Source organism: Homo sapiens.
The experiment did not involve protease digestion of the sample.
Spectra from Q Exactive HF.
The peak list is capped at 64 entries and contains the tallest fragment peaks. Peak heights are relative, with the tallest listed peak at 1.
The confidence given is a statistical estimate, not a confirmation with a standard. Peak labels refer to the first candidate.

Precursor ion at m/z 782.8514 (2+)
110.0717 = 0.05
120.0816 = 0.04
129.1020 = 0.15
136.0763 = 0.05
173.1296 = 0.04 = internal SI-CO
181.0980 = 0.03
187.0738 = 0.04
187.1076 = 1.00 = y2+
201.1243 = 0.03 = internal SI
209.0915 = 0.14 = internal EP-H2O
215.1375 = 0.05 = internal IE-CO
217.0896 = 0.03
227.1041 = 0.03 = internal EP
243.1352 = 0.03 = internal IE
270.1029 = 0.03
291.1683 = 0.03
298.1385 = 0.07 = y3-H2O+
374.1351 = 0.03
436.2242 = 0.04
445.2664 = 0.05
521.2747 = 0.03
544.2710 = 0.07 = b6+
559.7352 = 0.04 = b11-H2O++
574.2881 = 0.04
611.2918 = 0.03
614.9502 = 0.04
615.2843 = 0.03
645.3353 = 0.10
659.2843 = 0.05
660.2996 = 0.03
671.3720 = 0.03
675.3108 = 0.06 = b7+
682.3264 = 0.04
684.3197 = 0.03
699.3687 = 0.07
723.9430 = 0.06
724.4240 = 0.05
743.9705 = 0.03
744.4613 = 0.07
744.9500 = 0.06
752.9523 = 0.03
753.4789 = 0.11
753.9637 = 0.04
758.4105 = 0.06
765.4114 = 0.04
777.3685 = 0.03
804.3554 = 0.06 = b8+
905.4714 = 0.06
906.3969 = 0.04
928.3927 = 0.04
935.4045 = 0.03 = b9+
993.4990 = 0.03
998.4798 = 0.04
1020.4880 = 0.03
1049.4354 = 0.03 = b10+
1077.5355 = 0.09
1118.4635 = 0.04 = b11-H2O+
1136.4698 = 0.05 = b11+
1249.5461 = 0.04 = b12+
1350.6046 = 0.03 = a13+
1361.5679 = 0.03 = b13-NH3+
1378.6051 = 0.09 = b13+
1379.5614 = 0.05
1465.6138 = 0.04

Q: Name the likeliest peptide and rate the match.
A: {"SGKDGVMEMNSIEPA": "confident, 99%"}

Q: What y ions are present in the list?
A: y2.